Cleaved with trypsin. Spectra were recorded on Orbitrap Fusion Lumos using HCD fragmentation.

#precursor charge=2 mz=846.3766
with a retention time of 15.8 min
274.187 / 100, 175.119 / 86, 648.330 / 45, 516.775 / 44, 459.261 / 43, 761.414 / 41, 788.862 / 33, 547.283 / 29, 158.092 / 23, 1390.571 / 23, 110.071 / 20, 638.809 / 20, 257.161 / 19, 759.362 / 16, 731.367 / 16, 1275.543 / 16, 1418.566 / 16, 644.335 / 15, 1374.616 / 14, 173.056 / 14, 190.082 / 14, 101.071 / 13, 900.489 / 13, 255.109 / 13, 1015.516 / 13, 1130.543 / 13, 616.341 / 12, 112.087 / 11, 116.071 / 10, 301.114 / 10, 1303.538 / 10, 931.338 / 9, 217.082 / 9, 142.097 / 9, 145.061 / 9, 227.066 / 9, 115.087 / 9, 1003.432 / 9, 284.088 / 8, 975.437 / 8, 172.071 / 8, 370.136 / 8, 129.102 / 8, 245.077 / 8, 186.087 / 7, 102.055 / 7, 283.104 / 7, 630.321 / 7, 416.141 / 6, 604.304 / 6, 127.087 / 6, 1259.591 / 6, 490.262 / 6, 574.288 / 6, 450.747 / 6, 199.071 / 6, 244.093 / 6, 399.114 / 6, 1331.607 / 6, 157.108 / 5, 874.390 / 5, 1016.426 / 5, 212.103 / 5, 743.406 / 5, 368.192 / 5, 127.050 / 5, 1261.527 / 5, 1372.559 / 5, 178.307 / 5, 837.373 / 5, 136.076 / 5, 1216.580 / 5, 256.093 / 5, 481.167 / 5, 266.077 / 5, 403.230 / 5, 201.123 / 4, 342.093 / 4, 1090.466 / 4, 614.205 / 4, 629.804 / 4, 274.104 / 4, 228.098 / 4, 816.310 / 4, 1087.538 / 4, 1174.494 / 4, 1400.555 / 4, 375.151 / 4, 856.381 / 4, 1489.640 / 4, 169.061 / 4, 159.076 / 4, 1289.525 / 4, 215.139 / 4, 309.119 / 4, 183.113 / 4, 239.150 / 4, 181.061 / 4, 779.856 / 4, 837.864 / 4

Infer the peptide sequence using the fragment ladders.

From precursor m/z 846.3766 and charge 2+, the neutral mass comes to 1690.739 Da.

The y ladder begins at 19.018 (water plus a proton) and is read from the C-terminus:
y1 175.119: +156.101 = R
y2 274.187: +99.068 = V
y3 403.230: +129.043 = E
y4 490.262: +87.032 = S
y5 547.283: +57.021 = G
y6 648.330: +101.047 = T
y7 761.414: +113.084 = L/I
Delta (MH+ - last y): 930.33 = an unread stretch

b series read N-terminus first; origin at a proton (1.007):
b2 173.056: +172.049 = perhaps D + G (order unknown)
b3 301.114: +128.058 = Q
b4 416.141: +115.027 = D
b? 931.338: +515.197 = an unread stretch
b? 1289.525: +358.187 = an unread stretch
b? 1418.566: +129.041 = E
How far from the last b ion to MH+ minus water? 255.17 = perhaps R + V (order unknown)

Combined: [172.049]QD[515.197]LTGSEVR. These steps give only the mass of each gap. Leu and Ile weigh the same, so both are written L.

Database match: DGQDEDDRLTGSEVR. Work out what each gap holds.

- DG: calculated 172.048, observed 172.049
- EDDR: calculated 515.198, observed 515.197
Calculated mass 1690.739 Da; observed 1690.739 Da.

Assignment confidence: 99%
Peak annotations:
mz,ion
101.071,imm. Q
102.055,imm. E
112.087,imm. R-NH3
145.061,a2+
157.108,y1-H2O+
158.092,y1-NH3+
159.076,int. TG
173.056,b2+
175.119,y1+
186.087,int. GQ
199.071,int. SE-H2O
215.139,int. LT
217.082,int. SE
227.066,int. DE-H2O
244.093,int. QD
245.077,int. DE
256.093,int. GSE-H2O
257.161,y2-NH3+
274.104,int. GSE
274.187,y2+
283.104,b3-H2O+
284.088,b3-NH3+
301.114,b3+
375.151,int. TGSE
399.114,b4-NH3+
403.230,y3+
416.141,b4+
450.747,y8-NH3++
459.261,y8++
490.262,y4+
516.775,y9++
547.283,y5+
574.288,y10++
629.804,y11-H2O++
630.321,y6-H2O+
638.809,y11++
648.330,y6+
743.406,y7-H2O+
761.414,y7+
779.856,y14-H2O++
788.862,y14++
837.373,prec-H2O++
837.864,prec-NH3++
900.489,y8-NH3+
931.338,b8+
1015.516,y9-NH3+
1130.543,y10-NH3+
1259.591,y11-NH3+
1261.527,a12+
1289.525,b12+
1374.616,y12-NH3+
1390.571,a13+
1400.555,b13-H2O+
1418.566,b13+